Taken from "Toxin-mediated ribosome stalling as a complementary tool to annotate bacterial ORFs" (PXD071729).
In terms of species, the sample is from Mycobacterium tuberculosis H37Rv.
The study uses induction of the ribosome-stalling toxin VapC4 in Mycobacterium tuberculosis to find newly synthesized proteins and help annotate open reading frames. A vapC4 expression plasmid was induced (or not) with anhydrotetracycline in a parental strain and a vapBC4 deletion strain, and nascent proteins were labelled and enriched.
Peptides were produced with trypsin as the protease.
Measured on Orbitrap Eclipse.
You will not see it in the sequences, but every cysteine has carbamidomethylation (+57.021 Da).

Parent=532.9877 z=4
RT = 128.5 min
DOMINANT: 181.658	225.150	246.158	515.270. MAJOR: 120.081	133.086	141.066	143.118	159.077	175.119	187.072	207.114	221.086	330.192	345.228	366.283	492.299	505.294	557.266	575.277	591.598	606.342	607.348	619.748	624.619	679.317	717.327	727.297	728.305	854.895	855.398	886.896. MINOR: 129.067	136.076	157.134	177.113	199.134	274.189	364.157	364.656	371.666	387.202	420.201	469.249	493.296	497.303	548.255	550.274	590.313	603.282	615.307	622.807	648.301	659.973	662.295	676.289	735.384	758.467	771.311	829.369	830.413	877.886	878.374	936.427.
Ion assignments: y1 (175.119) | y14^2 (886.896) | a2 (159.077) | y14-64^2 isotope (855.398) | b2 (187.072) | y5 (679.317) | y14-64^2 (854.895) | y4 (550.274) | y13^2 (829.369) | y15^2 (936.427) | y14-17^2 (878.374) | y5-17 (662.295) | y14-18^2 (877.886) | y2 (274.189)
Proposed sequence: ADAVDDEELLELVEM[Oxidation]EVR, carrying a calcium ion in place of two protons (+37.947 Da) at an undetermined site, probability 40%